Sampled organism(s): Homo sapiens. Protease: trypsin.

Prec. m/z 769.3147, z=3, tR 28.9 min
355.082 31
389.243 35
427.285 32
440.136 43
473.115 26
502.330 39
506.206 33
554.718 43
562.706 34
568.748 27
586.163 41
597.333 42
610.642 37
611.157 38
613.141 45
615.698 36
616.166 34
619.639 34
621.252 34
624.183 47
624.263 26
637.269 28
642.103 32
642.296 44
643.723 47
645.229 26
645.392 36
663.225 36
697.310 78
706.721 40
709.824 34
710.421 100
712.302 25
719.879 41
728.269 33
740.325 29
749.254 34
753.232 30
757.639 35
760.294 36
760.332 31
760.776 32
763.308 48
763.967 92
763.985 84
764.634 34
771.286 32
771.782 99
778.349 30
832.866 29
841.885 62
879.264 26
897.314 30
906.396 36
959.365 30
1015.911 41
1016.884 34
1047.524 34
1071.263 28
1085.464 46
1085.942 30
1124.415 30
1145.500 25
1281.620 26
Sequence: HY(+79.97)NEEGSQVY(+79.97)NDAHILEK
Certainty: 0.90
Modifications: phosphorylation on Y2 and phosphorylation on Y10
Formula: C93H138N26O39P2
Mass error: +5.8 ppm
Matched intensity: 28%
Bond coverage: 9 of 17
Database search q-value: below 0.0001
Species: Homo sapiens
Measured neutral mass: 2304.922 Da
Stretches of unproven order: H1-N3, G6-Q8, Y10-D12, A13-H14, E17-K18
Interpreted peaks:
389.24 → y3
440.14 → b7-H2O++
473.12 → internal-Y(+79.97)ND
502.33 → y4
562.71 → b9++
624.18 → b4
710.42 → y6
740.33 → y12-NH3++
753.23 → b5
763.31 → precursor-H2O+++
832.87 → y14-H2O++
841.89 → y14++
879.26 → b7-H2O
906.40 → y15++
959.37 → b15++
1015.91 → b16++
1124.42 → b9
1281.62 → y10